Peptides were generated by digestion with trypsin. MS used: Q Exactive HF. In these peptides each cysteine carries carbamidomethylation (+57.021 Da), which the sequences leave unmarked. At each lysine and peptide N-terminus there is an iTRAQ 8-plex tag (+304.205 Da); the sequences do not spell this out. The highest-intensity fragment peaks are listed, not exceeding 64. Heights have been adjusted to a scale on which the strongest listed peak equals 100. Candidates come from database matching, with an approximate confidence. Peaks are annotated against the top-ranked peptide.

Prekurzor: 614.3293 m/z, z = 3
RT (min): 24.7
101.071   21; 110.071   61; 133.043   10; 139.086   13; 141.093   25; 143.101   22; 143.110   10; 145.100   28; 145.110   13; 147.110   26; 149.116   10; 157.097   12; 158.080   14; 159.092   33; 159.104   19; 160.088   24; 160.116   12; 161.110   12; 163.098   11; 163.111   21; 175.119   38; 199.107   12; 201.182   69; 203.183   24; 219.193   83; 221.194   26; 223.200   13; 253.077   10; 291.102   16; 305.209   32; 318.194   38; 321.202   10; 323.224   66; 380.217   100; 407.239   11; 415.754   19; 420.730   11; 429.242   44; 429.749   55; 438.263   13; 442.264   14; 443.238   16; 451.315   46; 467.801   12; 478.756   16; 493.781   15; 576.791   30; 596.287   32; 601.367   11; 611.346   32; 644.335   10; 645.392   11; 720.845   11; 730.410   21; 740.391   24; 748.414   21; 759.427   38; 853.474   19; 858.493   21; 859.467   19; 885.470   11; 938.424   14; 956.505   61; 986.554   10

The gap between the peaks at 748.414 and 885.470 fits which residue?
Difference 137.056, in line with histidine (H) (residue mass 137.059).

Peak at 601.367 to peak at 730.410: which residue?
Difference 129.043, in line with glutamate (E) (residue mass 129.043).

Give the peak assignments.
110.07,Imm-H
956.51,y8
175.12,y1
596.29,y10-NH3++
101.07,Imm-Q
730.41,y6
748.41,b4
443.24,b5++
478.76,y8++
720.85,b10++
601.37,y5
885.47,b5

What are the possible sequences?
ISQDHPEEAELIR (high)

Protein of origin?
Spectrin beta chain (C7M84_024728, A0A423U089), residues 1017 to 1029.

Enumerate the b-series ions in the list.
b4, b5 and b10.

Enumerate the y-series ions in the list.
y1, y5, y6 and y8.